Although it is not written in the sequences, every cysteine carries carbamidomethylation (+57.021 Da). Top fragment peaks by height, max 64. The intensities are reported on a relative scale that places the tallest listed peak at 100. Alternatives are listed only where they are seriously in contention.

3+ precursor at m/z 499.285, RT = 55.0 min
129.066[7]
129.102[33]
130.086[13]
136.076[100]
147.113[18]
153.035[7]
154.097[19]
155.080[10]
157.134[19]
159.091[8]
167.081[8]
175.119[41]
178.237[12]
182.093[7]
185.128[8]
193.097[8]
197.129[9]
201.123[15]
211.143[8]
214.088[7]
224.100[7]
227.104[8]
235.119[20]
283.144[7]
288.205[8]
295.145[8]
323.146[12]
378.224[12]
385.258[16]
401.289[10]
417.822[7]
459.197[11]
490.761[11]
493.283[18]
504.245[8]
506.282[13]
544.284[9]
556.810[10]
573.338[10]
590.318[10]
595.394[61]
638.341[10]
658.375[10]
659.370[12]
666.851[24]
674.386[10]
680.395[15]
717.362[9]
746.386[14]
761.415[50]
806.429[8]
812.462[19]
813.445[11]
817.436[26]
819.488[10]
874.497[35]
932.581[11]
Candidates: {"HPTDLLSHPLPLR": "almost certain"}
Modified residues: none | Elemental formula: C68H110N20O18 | Calculated monoisotopic mass: 1494.8307 Da | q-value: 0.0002 | From protein: Protein bassoon (Bsn, O88737) | Protein positions: 2052-2064 | Measured neutral mass: 1494.833 Da
Fragment annotation:
mz,ion
175.119,y(1)+
235.119,b(2)+
288.205,y(2)+
385.258,y(3)+
490.761,b(9)-H2O++
493.283,prec-H2O+++
595.394,y(5)+
746.386,b(7)-H2O+
819.488,y(7)+
932.581,y(8)+

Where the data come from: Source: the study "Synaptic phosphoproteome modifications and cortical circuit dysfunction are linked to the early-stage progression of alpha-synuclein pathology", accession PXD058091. Species: Mus musculus. Sample details: strain: C57; material: sensorimotor cortex homogenate; treatment: monomeric alpha-synuclein (control); time: 3 months post-injection; extract: phosphopeptide enrichment (PolyMAC). Proteins were digested with trypsin. The measurements used Orbitrap Fusion Lumos as the mass spectrometer and HCD for fragmentation.